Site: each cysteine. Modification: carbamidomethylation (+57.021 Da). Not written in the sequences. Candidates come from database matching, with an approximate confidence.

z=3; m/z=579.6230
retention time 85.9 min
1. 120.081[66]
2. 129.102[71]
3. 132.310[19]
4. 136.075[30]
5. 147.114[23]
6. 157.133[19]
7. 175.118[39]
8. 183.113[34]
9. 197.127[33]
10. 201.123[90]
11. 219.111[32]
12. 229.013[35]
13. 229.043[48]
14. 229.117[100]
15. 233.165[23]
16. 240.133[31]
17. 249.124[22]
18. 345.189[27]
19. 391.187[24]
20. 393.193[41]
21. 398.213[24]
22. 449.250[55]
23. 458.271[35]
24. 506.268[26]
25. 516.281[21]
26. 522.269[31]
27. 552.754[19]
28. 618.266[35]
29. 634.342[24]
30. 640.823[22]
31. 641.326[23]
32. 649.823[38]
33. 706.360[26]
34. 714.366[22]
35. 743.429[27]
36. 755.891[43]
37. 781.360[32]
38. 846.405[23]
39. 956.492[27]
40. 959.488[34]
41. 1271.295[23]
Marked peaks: 175.118 [y1 +R], 393.193 [y3 +SM], 506.268 [y4 +I], 634.342 [y5 +Q], 781.360 [y6 +M[+15.9949]], 391.187 [y6 2+], 640.823 [y10 2+], 229.117 [b2 +LD], 714.366 [b6], 956.492 [b8 +LE], 201.123 [a2], 641.326 [y10 2+ isotope]
Interpretation: LDVEKELEM[+15.9949]QISMR - 99%
Calculated monoisotopic mass: 1735.8485 Da; Precursor error: -0.7 ppm; Explained intensity: 33%; Cleavages seen: 8 of 13; Measured neutral mass: 1735.847 Da

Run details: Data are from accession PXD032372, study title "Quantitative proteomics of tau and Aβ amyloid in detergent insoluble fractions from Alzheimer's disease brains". This sample is of Homo sapiens origin. Experimental condition: material: frontal cortex; clinical group: Alzheimer's disease. Proteolysis: trypsin. Spectra from Orbitrap Eclipse, fragmentation method HCD.